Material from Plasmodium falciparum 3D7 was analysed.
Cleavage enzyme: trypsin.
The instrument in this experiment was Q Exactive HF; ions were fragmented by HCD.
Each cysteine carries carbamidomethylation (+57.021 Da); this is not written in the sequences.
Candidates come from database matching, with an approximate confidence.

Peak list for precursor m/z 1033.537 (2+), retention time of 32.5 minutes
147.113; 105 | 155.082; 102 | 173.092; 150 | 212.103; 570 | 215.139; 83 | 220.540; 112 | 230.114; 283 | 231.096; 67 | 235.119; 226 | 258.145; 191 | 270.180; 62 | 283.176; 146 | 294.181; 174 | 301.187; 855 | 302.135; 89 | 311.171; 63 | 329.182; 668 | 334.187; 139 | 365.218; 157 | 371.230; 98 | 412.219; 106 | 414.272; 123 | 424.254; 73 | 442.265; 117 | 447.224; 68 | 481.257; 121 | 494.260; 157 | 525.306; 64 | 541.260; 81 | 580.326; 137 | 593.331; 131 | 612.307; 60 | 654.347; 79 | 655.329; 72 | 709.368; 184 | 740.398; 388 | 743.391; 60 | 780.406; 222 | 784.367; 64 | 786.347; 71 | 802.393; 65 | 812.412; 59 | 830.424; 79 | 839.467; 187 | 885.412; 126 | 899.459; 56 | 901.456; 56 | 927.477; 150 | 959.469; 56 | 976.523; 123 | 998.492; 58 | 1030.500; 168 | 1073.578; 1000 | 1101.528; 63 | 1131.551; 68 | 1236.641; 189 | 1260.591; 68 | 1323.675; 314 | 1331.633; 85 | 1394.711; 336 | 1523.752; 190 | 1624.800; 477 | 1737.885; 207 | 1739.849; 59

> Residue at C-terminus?
Lysine (K)

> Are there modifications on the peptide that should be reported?
No, there is none to report.

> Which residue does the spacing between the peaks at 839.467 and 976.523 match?
The difference is 137.056, which corresponds to histidine (H), residue mass 137.059.

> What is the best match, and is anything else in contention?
{"ATGVITEASYPHVFVEAFK": "99%"}

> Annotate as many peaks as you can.
1073.578 y9; 301.187 a4; 329.182 b4; 212.103 b3-H2O; 1624.800 y14; 740.398 y6; 1394.711 y12; 1323.675 y11; 230.114 b3; 235.119 internal PH; 1737.885 y15; 258.145 internal TGV; 1523.752 y13; 1236.641 y10; 839.467 y7; 709.368 internal PHVFVE; 294.181 y2; 365.218 y3; 494.260 y4; 173.092 b2; 334.187 internal PHV; 580.326 internal PHVFV; 593.331 y5; 414.272 a5; 976.523 y8; 481.257 internal PHVF; 442.265 b5; 147.113 y1; 155.082 b2-H2O; 371.230 internal TGVI; 302.135 internal TEA; 215.139 internal IT; 830.424 b9; 654.347 b7-H2O; 424.254 b5-H2O; 447.224 internal FVEA; 231.096 internal TE; 525.306 b6-H2O; 311.171 b4-H2O; 270.180 internal GVI; 743.391 b8; 812.412 b9-H2O

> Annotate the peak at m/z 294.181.
The peak at m/z 294.181 belongs to y2, i.e. the last 2 residues (FK), charge 1+.